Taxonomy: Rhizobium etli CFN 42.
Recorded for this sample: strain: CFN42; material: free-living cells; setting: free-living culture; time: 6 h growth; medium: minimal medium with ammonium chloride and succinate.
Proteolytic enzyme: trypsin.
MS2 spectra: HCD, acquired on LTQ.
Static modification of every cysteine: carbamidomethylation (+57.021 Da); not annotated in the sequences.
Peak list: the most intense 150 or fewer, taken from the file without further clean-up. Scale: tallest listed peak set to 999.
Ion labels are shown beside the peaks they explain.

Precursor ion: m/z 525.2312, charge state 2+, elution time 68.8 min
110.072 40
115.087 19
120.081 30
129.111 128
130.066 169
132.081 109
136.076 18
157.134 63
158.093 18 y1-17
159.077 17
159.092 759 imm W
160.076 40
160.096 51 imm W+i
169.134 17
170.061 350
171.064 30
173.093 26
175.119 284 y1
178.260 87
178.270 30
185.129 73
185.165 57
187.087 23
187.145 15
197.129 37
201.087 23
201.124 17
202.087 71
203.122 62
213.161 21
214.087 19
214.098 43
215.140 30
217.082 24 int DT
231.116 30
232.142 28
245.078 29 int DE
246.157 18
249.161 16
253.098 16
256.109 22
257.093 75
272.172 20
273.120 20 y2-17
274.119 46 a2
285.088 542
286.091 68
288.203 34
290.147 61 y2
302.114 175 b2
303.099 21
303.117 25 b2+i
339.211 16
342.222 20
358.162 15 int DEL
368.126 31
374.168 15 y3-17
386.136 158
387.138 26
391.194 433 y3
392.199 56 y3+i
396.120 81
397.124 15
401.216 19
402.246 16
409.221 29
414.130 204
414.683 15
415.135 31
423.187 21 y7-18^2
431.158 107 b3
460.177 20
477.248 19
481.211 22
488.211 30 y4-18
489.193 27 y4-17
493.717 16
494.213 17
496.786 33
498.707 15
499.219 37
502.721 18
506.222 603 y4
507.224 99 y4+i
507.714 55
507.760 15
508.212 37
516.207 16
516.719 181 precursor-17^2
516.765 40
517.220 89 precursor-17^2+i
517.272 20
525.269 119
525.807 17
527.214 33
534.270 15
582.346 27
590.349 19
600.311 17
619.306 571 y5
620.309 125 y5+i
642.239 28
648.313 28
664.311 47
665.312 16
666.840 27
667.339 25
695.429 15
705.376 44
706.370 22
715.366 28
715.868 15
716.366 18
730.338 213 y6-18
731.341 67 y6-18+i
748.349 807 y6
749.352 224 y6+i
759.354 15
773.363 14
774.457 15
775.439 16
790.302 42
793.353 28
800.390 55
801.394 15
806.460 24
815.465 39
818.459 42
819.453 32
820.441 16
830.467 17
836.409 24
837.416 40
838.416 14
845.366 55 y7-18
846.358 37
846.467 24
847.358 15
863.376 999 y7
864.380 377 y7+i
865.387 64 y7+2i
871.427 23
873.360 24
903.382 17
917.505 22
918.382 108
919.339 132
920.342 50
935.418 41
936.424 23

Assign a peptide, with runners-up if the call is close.
WDELDTDR (0.99)

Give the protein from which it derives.
Dihydroxy-acid dehydratase (ilvD, Q2K9I7), residues 397 to 404.

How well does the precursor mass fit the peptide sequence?
Calculated m/z: 525.2304; error: +1.6 ppm.

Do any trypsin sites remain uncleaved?
None.

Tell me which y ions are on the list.
y1, y2, y3, y4, y5, y6 and y7.